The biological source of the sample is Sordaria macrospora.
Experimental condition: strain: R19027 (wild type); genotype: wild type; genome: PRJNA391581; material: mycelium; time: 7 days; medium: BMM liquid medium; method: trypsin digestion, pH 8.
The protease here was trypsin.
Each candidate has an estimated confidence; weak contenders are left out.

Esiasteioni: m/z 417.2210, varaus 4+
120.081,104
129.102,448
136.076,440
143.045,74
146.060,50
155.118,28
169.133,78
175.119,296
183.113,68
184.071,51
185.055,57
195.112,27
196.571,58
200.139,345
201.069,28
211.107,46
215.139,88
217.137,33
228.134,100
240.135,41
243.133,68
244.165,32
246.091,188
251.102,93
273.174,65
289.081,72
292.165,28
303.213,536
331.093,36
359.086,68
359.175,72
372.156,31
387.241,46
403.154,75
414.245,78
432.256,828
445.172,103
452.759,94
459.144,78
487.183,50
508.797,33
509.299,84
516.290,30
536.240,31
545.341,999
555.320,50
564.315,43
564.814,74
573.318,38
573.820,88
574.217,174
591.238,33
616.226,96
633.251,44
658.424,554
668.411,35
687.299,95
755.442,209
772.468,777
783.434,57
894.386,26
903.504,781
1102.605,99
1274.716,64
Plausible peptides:
1) NDYKELMNLIEKR (prob. 0.99)
Calculated monoisotopic mass: 1664.8556 Da | Share of listed intensity explained: 69% | Bond coverage: 9 of 12 | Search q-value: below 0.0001 | From protein: Probable 26S proteasome regulatory subunit p27 (SMACR_04845, A0A8S8ZVB1) | Organism: Sordaria macrospora | Neutral mass: 1664.855 Da | Residues whose order the peaks leave open: N1-K4
Explained peaks:
136.076  imm(Y)
175.119  y1
200.139  int. NL-CO
215.139  int. EL-CO
228.134  int. NL
243.133  int. EL
246.091  int. MN
273.174  y4++
292.165  int. YK
303.213  y2
359.175  int. LMN
414.245  y3-H2O
432.256  y3
508.797  y8++
545.341  y4
564.315  y9-H2O++
573.318  y9++
633.251  b5-NH3
658.424  y5
755.442  y6-NH3
772.468  y6
903.504  y7